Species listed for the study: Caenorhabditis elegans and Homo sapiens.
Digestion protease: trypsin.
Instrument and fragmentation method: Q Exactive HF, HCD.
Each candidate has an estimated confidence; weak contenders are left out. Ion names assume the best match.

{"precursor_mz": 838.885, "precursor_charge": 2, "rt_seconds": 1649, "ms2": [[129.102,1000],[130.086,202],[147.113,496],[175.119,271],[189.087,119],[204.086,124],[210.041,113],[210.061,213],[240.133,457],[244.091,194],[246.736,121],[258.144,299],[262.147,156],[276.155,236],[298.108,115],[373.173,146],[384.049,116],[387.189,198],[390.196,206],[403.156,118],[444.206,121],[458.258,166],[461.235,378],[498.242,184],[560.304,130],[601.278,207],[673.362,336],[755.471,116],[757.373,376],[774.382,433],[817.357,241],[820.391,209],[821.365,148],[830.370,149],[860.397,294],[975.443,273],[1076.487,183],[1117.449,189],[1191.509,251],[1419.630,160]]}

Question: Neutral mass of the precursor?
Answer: 1675.755 Da; that is (m/z − 1.00728) times 2.

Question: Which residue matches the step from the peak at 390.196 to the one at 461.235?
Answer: Measured gap 71.039 versus residue mass 71.037: a match to alanine (A).

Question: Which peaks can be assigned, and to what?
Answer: 129.102 [y1-18] | 130.086 [y1-17] | 147.113 [y1] | 240.133 [b2-18] | 244.091 [int(EN)] | 258.144 [b2] | 276.155 [y2] | 373.173 [y3-17] | 387.189 [b3] | 390.196 [y3] | 444.206 [y4-17] | 461.235 [y4] | 560.304 [y5] | 601.278 [b5] | 817.357 [b7] | 830.370 [parent-17^2+] | 860.397 [y8] | 975.443 [y9] | 1076.487 [y10] | 1117.449 [b10] | 1191.509 [y11] | 1419.630 [y13]

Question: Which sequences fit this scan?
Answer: KEEVDTN[Deamidated]GENVANEK (very high)